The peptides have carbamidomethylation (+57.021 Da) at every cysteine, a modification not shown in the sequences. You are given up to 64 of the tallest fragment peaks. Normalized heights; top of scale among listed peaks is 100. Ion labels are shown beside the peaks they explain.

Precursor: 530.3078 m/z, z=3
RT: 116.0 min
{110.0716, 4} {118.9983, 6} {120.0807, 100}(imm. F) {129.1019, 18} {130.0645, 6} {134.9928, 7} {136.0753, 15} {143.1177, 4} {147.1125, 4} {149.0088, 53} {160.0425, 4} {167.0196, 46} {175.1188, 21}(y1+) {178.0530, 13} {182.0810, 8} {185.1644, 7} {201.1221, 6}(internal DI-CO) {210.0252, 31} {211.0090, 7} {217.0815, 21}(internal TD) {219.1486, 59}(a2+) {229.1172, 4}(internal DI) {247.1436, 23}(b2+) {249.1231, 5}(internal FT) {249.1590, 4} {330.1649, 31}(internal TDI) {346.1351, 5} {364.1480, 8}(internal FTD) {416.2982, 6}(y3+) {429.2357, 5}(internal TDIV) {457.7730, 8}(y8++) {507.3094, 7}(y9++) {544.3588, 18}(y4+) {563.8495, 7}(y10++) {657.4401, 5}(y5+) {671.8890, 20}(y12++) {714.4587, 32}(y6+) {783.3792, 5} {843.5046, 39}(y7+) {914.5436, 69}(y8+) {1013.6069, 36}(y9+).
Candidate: VFTDIVAEGLQIKR
Probability: 99%
Modified residues: none
Calculated monoisotopic mass: 1587.8984 Da
Matched intensity: 68%
Backbone bonds with an ion: 10 of 13
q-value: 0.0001
Observed mass: 1587.902 Da
Order taken from the database: V1-F2, T3-D4, I12-K13

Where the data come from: The sample is from Arabidopsis thaliana. The sample: strain: Col-0; material: flower buds. Protein cleavage by trypsin. The instrument was Q Exactive.